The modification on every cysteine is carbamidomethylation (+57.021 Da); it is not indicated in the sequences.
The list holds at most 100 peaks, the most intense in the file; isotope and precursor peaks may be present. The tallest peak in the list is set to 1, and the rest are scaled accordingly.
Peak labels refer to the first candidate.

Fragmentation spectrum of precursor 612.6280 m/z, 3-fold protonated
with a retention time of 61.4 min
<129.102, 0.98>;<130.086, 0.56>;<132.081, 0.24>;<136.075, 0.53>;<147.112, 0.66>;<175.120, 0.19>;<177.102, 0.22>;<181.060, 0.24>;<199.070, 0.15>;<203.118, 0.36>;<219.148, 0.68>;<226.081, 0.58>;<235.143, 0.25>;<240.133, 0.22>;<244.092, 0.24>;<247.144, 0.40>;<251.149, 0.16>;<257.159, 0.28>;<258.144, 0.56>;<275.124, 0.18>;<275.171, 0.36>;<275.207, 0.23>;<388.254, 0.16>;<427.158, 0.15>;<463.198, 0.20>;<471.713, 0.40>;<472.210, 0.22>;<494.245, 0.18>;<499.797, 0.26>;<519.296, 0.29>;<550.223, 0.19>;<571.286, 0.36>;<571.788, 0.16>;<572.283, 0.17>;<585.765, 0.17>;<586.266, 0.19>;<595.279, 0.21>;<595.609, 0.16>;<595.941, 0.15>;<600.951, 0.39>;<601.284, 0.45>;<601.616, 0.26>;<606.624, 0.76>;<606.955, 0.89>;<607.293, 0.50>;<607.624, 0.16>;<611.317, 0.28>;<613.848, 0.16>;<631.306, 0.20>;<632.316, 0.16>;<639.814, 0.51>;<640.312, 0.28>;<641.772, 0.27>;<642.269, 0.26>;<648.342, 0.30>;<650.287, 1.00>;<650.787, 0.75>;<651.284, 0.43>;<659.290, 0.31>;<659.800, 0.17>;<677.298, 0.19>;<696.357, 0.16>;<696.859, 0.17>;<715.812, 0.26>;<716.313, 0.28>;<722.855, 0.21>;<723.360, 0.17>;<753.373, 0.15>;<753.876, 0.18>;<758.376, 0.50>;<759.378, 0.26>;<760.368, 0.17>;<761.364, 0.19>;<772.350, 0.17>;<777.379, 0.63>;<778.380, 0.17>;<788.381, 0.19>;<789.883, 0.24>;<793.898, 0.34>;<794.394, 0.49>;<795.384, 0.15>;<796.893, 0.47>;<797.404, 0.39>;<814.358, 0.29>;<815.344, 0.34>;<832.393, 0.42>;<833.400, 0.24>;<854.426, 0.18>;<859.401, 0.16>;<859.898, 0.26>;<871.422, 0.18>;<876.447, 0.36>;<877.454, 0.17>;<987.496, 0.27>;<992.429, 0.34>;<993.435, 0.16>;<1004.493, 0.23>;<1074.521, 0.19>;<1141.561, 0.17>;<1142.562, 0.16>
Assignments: 147.112: y_1, 275.171: y_2, 388.254: y_3, 519.296: y_4, 648.342: y_5, 777.379: y_6, 876.447: y_7, 1141.561: y_9, 571.286: y_9++, 639.814: y_10++, 696.357: y_11++, 753.373: y_12++, 796.893: y_13++, 244.092: b_2, 659.290: b_11++, 129.102: y_1-H2O, 130.086: y_1-NH3, 257.159: y_2-H2O, 258.144: y_2-NH3, 631.306: y_5-NH3, 494.245: y_8-NH3++, 788.381: y_13-NH3++, 226.081: b_2-H2O, 427.158: b_4-H2O, 677.298: b_6-H2O, 814.358: b_7-H2O, 815.344: b_7-NH3, 471.713: b_8-H2O++, 585.765: b_10-H2O++, 650.287: b_11-H2O++, 715.812: b_12-H2O++, 772.350: b_13-H2O++, 606.624: precursor-H2O+++, 251.149: int LH, 275.124: int HH, 472.210: b_8-H2O++ isotope, 571.788: y_9++ isotope, 586.266: b_10-H2O++ isotope, 606.955: precursor-H2O+++ isotope, 607.293: precursor-H2O+++ 2nd isotope, 607.624: precursor-H2O+++ 3rd isotope, 640.312: y_10++ isotope, 650.787: b_11-H2O++ isotope, 651.284: b_11-H2O++ 2nd isotope, 696.859: y_11++ isotope, 716.313: b_12-H2O++ isotope, 753.876: y_12++ isotope, 778.380: y_6 isotope, 877.454: y_7 isotope, 1142.562: y_9 isotope
Match: ENSNLHHQVEEMLQK
Conf.: 0.99
Runners-up: -
Mods: none
Matched intensity: 57%
Bonds covered: 12 of 14
From protein: Little elongation complex subunit 1 (ICE1, Q9Y2F5)
Residues: 67-81
Taxon: Homo sapiens
Observed mass: 1834.862 Da
Stretches of unproven order: E1-N2, H7-Q8

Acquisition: The analysed material came from Homo sapiens. Conditions of this sample: strain: K562; treatment: none (nuclear proteome); extract: nuclear extract, FASP digest; method: label-free, SAX fractionation; fraction: SAX pH 6. The proteins had been digested by trypsin. Dissociation method: HCD.